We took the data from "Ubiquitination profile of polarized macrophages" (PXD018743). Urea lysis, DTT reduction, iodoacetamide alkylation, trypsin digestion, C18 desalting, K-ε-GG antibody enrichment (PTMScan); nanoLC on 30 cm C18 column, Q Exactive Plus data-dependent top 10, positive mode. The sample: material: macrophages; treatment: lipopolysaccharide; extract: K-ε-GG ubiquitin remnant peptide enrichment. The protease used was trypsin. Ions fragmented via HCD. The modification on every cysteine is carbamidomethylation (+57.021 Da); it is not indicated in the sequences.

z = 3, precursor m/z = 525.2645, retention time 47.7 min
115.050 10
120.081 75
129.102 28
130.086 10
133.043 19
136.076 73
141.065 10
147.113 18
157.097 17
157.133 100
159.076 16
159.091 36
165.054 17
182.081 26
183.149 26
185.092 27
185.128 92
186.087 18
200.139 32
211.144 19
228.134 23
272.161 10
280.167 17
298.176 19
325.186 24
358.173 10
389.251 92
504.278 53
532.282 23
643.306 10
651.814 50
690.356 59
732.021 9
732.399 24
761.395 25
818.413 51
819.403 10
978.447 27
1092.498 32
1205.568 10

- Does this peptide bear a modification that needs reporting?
  Yes. Modification list: a diglycine remnant of ubiquitin on K12.

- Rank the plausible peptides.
  LASPLNCGAWDK[GG]K (confidence 99%)

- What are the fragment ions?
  {"y1": 147.113, "y2": 389.251, "y3": 504.278, "y4": 690.356, "y5": 761.395, "y6": 818.413, "y7": 978.447, "y8": 1092.498, "y9": 1205.568, "y10(2+)": 651.814, "b2": 185.128, "b3": 272.161, "y1-H2O": 129.102, "y1-NH3": 130.086, "y10-NH3(2+)": 643.306, "a2": 157.133, "internal AS-H2O": 141.065, "internal SP-CO": 157.097, "internal AS": 159.076, "internal PL-CO": 183.149, "internal SP": 185.092, "internal LN-CO": 200.139, "internal PL": 211.144, "internal LN": 228.134, "internal SPL-H2O": 280.167, "internal SPL": 298.176, "internal PLN": 325.186, "internal DK[GG]": 358.173, "C(cam) immonium": 133.043, "W immonium": 159.091}

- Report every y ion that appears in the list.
  y1, y2, y3, y4, y5, y6, y7, y8, y9 and y10.